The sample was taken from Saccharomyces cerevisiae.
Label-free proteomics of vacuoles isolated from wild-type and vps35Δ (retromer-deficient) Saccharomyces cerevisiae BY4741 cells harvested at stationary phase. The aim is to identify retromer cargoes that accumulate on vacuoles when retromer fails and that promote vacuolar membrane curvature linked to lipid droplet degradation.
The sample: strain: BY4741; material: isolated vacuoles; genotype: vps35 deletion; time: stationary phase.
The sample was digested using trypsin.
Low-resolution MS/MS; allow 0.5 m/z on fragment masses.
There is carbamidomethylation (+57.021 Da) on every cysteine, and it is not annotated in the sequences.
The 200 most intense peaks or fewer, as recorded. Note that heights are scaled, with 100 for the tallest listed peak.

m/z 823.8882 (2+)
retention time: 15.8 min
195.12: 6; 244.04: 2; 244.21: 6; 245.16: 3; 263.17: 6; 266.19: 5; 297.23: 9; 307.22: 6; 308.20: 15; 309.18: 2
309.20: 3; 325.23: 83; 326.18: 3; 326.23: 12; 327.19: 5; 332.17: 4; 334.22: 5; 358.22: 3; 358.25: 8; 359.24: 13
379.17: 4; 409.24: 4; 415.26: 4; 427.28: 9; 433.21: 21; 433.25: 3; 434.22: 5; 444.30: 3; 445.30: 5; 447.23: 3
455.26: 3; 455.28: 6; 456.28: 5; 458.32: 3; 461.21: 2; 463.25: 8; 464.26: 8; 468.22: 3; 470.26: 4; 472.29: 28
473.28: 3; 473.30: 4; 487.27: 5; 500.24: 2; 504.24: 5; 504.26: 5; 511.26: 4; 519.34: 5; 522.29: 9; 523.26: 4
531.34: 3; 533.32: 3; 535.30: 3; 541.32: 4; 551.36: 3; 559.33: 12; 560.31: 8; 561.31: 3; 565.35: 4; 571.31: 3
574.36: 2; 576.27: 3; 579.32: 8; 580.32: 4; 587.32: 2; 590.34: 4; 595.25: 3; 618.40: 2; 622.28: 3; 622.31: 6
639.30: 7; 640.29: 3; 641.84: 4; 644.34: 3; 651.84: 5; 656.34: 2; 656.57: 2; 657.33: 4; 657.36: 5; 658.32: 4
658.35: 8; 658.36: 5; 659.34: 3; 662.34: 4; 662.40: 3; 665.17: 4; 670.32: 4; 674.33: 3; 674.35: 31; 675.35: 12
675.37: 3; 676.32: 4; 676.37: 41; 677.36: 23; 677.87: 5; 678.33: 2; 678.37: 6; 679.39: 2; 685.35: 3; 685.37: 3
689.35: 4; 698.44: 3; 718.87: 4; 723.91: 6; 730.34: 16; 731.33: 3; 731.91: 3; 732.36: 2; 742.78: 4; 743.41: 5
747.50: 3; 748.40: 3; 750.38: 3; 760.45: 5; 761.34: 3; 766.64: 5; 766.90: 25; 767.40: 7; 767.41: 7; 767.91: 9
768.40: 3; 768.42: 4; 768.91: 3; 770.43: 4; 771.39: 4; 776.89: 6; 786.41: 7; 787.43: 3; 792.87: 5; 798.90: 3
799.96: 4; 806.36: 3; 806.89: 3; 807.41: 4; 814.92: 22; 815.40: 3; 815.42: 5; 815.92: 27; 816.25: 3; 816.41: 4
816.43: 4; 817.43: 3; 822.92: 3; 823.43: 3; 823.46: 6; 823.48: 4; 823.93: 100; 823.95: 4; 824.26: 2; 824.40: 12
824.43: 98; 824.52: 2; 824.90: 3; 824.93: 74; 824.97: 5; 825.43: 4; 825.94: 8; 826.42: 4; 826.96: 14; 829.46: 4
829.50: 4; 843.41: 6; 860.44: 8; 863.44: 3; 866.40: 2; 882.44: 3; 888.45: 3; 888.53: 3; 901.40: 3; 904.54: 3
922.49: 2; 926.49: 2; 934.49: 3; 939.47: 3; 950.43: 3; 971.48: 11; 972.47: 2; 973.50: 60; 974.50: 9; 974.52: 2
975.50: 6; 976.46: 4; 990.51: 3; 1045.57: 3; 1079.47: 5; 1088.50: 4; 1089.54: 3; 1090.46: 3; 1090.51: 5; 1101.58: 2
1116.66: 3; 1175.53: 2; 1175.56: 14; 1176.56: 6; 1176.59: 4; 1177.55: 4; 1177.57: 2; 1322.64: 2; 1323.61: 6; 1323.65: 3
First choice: NPIFSDPEAPGYDPK
Chance of being right: 0.99
Not ruled out: none close
Mods: none
Elemental formula: C75H107N17O25
Theoretical neutral mass: 1645.7624 Da
Precursor error: -0.3 ppm
Bonds covered: 10 of 14
From protein: Pleiotropic ABC efflux transporter of multiple drugs (PDR5, P33302)
Neutral mass: 1645.762 Da
Specificity: one end was not made by the enzyme
Fragment annotation:
195.12  b2-NH3
244.21  y2
297.23  a3
307.22  b3-H2O
308.20  b3-NH3
325.23  b3
359.24  y3
444.30  a4
455.28  b4-NH3
472.29  b4
473.28  b4 M+1
522.29  y4
523.26  y4 M+1
531.34  a5
541.32  b5-H2O
559.33  b5
579.32  y5
656.34  b6-H2O
657.36  b6-NH3
658.35  y6-H2O
674.35  b6
675.35  b6 M+1
676.37  y6
677.36  y6 M+1
730.34  y7-NH3
731.33  y7-NH3 M+1
766.90  y14++
814.92  parent-H2O++
882.44  b8-H2O
971.48  b9
972.47  b9 M+1
973.50  y9
974.50  y9 M+1
1088.50  y10
1175.56  y11
1176.56  y11 M+1
1322.64  y12